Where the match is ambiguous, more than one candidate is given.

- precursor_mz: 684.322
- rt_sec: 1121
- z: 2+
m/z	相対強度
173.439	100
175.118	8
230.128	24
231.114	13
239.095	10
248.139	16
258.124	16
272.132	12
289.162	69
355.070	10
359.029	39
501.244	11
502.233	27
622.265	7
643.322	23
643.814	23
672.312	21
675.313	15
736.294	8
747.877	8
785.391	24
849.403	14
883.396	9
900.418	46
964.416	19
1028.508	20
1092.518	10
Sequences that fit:
- QFKDINM[Oxidation]ADNR [very strong]
PTMs: oxidation on M7
Explained intensity: 53%
Bond coverage: 7 of 10
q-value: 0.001
Taxon: Clostridioides difficile
Annotated peaks:
y1	175.118
a2	248.139
b2-H2O	258.124
y2-NH3	272.132
y2	289.162
b4-H2O	501.244
b4-NH3	502.233
y5	622.265
prec-H2O^2	675.313
y6	736.294
y7-CH4SO	785.391
y7	849.403
y8-CH4SO	900.418
y8	964.416
y9-CH4SO	1028.508
y9	1092.518

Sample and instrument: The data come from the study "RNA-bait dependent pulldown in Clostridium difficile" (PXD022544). The sample is from Clostridioides difficile 630. Bait RNAs coupled to adaptor-biotin streptavidin Dynabeads M-270; lysate applied, washed, eluted with LDS sample buffer; LC-MS/MS on Orbitrap Fusion. Sample details: strain: 630; material: cell lysate; extract: RNA-bait pull-down eluate (streptavidin beads). Cleaved with trypsin. Which instrument and fragmentation? Orbitrap Fusion and HCD.